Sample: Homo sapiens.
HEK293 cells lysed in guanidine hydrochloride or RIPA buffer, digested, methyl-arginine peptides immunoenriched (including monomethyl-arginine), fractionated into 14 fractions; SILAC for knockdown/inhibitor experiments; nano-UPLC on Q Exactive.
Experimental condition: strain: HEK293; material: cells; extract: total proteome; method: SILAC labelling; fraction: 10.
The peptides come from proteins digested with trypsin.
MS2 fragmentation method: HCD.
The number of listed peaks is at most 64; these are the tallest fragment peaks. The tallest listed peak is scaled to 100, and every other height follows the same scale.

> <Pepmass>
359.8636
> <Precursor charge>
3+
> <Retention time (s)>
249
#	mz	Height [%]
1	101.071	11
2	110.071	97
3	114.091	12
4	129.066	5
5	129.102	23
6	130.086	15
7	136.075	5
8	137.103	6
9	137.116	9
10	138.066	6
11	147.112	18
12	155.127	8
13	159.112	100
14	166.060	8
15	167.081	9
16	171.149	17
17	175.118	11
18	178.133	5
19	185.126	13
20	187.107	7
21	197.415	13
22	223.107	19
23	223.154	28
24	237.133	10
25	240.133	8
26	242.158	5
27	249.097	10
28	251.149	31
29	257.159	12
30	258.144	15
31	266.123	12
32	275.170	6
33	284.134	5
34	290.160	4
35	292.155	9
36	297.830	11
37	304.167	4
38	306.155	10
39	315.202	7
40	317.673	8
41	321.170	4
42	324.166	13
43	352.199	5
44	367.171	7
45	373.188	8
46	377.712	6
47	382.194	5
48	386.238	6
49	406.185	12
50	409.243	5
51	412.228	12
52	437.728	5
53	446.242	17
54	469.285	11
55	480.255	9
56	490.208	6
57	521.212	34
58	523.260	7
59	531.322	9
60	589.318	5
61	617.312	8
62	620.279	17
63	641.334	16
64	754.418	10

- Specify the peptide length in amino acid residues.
  9 residues.

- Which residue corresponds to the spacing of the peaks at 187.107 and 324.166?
  With a residue mass of 137.059, histidine (H) matches the gap of 137.059.

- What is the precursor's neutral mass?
  Computed: 1076.569 Da. Method: (m/z − 1.00728) × 3.

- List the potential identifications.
  SVHLTQHQK
Confidence: 99%
Runners-up: -

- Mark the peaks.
  147.112 y1; 275.170 y2; 412.228 y3; 641.334 y5; 321.170 y5^2+; 754.418 y6; 377.712 y6^2+; 446.242 y7^2+; 297.830 y7^3+; 187.107 b2; 324.166 b3; 129.102 y1-18; 130.086 y1-17; 257.159 y2-18; 258.144 y2-17; 523.260 y4-17; 437.728 y7-17^2+; 306.155 b3-18; 159.112 a2; 223.154 int(HL-28); 237.133 int(VH); 251.149 int(HL); 266.123 int(QH); 352.199 int(HLT); 367.171 int(TQH); 480.255 int(HLTQ); 101.071 immonium Q; 110.071 immonium H